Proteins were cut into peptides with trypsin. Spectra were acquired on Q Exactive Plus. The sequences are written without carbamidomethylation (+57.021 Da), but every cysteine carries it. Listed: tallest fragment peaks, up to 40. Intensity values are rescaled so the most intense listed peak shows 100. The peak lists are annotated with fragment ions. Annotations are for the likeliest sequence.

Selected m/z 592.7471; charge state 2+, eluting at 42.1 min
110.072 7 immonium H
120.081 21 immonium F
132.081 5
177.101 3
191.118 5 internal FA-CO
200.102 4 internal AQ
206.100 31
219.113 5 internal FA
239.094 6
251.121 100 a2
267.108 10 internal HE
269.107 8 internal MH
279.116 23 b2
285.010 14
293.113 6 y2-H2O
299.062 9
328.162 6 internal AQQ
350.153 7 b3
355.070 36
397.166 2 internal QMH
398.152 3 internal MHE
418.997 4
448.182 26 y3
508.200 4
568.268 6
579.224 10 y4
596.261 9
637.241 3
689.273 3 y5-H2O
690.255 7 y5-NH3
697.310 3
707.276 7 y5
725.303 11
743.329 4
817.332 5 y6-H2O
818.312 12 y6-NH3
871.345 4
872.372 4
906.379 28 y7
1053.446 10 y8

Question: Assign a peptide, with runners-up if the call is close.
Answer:
1) MFAQQMHEY - 99%

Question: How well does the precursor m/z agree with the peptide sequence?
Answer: +0.5 ppm, based on a calculated m/z of 592.7468.